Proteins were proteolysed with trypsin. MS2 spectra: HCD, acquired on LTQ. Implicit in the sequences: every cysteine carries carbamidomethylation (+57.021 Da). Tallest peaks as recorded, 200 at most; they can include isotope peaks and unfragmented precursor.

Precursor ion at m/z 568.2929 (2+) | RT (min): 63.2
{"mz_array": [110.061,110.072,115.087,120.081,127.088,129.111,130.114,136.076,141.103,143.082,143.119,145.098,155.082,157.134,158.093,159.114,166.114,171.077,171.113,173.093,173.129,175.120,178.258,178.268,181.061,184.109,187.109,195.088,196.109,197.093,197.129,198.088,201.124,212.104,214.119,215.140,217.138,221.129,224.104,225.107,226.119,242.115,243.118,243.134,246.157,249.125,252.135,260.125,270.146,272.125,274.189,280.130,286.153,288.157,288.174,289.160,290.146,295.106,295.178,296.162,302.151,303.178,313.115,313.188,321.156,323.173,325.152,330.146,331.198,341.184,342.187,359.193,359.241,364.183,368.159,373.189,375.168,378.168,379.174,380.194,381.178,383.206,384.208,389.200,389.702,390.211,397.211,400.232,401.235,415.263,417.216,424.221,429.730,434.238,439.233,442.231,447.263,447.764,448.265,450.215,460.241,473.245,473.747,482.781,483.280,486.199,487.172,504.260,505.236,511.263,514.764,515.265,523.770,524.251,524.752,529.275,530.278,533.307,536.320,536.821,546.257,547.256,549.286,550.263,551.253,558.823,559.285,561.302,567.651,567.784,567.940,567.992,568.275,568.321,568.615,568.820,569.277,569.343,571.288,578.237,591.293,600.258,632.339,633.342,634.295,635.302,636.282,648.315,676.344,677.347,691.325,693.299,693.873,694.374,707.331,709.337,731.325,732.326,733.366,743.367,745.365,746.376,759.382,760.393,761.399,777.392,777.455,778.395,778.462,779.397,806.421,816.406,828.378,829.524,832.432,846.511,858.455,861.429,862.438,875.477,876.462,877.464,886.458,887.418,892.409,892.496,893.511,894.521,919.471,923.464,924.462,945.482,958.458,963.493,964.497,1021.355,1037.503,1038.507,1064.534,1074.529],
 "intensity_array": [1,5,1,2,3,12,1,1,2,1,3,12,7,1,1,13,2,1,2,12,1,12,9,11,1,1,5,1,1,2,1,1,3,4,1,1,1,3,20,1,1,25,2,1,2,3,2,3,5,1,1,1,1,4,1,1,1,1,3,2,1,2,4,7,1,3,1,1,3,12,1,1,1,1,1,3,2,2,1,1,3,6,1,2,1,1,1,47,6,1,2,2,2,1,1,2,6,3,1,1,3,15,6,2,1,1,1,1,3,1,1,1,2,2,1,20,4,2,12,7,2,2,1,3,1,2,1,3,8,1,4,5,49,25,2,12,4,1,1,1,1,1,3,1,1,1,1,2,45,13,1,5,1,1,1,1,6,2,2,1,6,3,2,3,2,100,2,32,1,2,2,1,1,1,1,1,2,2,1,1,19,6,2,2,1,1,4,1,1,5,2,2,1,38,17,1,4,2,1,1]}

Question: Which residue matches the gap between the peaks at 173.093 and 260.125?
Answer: The separation is 87.032, consistent with serine (S) at residue mass 87.032.

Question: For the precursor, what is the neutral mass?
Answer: 1134.571 Da, where the mass equals 2 times (m/z − 1.00728).

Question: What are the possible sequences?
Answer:
- ATSVTFEPGAR (prob. 99%)

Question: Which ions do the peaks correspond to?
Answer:
- immonium F, 120.08
- a2, 145.10
- b2-H2O, 155.08
- y1-NH3, 158.09
- int. SV-CO, 159.11
- b2, 173.09
- int. VT-CO, 173.13
- y1, 175.12
- int. SV, 187.11
- int. VT, 201.12
- int. TF-CO, 221.13
- int. PGA, 226.12
- b3-H2O, 242.12
- b3-H2O 13C, 243.12
- y2, 246.16
- int. TF, 249.13
- b3, 260.13
- int. TSV-H2O, 270.15
- y3-NH3, 286.15
- int. TSV, 288.16
- int. TSV 13C, 289.16
- y3, 303.18
- a4, 331.20
- b4-H2O, 341.18
- b4-H2O 13C, 342.19
- b4, 359.19
- int. TFE, 378.17
- int. TFE 13C, 379.17
- y7-H2O++, 380.19
- y4-NH3, 383.21
- y4-NH3 13C, 384.21
- y7++, 389.20
- y7++ 13C, 389.70
- y4, 400.23
- y4 13C, 401.24
- y8-H2O++, 429.73
- b5-H2O, 442.23
- b5, 460.24
- y9-H2O++, 473.25
- y9-H2O++ 13C, 473.75
- y5-H2O, 511.26
- y10-H2O++, 523.77
- y5, 529.28
- y5 13C, 530.28
- prec-H2O++, 559.29
- y6, 676.34
- y6 13C, 677.35
- y7-H2O, 759.38
- y7, 777.39
- y7 13C, 778.40
- y7 13C2, 779.40
- y8-H2O, 858.46
- y8, 876.46
- y8 13C, 877.46
- y9-H2O, 945.48
- y9, 963.49
- y9 13C, 964.50
- y10, 1064.53

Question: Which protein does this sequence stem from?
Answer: Hypothetical conserved protein (RHE_CH01594, Q2K9U0), residues 58 to 68.

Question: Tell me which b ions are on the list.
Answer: b2, b3, b4 and b5.